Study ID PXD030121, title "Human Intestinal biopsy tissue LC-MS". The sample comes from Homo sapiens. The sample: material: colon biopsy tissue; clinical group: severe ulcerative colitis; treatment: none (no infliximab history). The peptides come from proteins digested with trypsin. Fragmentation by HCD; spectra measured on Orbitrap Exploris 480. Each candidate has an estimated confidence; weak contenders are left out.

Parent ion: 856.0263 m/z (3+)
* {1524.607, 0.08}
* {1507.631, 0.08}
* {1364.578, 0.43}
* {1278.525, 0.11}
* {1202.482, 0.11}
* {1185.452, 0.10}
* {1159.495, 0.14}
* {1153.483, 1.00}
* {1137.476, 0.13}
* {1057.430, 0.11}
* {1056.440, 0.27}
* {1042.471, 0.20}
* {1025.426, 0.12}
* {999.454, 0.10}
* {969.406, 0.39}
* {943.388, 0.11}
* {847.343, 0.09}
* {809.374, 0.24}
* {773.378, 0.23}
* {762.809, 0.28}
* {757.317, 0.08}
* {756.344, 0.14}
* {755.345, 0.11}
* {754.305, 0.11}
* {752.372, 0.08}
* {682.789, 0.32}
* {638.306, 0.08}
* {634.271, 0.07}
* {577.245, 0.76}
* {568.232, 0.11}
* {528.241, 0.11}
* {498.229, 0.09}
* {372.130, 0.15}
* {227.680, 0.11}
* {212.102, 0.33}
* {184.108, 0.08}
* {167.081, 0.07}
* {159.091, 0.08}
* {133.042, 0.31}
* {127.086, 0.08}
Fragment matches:
immonium C(cam)	133.042
immonium W	159.091
PN-CO internal	184.108
PN internal	212.102
C[Carbamidomethyl]PN internal	372.130
b5+	498.229
PK[Carbamyl]SGD internal	528.241
b6-NH3+	568.232
y10++	577.245
y11++	634.271
y5+	638.306
y12++	682.789
y13-NH3++	754.305
b8+	757.317
y13++	762.809
y7+	809.374
b9+	943.388
y8+	969.406
b10-NH3+	1025.426
b10+	1042.471
y9+	1056.440
y10+	1153.483
b11-NH3+	1185.452
b11+	1202.482
y12+	1364.578
y13+	1524.607
ID: GGDPK[Carbamyl]SGDWVC[Carbamidomethyl]PNPSC[Carbamidomethyl]GNMNFAR
ID confidence: 0.65
Other contenders: [Carbamyl]-GGDPKSGDWVC[Carbamidomethyl]PNPSC[Carbamidomethyl]GNMNFAR (confidence 0.20)
Protein: TATA-binding protein-associated factor 2N (TAF15, Q92804)
Organism: Homo sapiens
Measured neutral mass: 2565.057 Da